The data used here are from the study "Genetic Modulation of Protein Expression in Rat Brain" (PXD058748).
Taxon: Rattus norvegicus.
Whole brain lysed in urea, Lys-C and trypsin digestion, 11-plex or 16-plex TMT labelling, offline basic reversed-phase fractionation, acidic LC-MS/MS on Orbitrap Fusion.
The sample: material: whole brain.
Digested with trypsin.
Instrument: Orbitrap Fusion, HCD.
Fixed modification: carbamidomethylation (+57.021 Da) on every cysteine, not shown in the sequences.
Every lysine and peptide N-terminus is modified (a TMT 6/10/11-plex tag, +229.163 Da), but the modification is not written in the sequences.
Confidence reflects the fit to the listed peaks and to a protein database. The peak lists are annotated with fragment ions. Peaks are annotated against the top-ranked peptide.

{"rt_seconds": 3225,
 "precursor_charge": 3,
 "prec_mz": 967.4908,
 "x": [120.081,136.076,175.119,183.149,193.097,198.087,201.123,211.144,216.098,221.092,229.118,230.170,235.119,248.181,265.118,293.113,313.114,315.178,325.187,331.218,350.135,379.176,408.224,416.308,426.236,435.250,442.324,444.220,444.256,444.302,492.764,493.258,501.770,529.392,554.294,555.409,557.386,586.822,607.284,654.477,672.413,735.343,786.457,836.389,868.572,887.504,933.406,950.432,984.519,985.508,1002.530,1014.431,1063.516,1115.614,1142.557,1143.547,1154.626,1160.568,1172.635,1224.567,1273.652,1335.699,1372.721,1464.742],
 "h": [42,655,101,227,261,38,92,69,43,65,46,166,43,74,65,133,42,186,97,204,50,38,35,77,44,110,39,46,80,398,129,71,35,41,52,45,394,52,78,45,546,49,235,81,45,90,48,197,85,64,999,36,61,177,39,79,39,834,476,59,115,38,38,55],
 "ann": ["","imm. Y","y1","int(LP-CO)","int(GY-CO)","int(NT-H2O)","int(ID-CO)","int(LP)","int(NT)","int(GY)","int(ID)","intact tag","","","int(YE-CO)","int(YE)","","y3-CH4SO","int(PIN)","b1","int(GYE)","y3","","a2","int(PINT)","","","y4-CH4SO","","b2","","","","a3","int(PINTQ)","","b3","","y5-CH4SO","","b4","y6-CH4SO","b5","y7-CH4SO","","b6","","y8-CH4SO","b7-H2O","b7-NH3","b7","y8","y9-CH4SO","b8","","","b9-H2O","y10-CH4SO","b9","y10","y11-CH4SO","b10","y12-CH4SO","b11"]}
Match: TIIDNTDLGYEVLPINTQYEGM(ox)R
Conf.: confident, 99%
Not ruled out: none
Modifications: oxidation on M22
Elemental formula: C124[13C]4H203N30[15N]O43S
Calculated mass: 2899.4476 Da
Matched intensity: 88%
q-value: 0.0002
From protein: Mitochondrial outer membrane protein SLC25A46 (Slc25a46, Q5EB62)
Protein's organism: Rattus norvegicus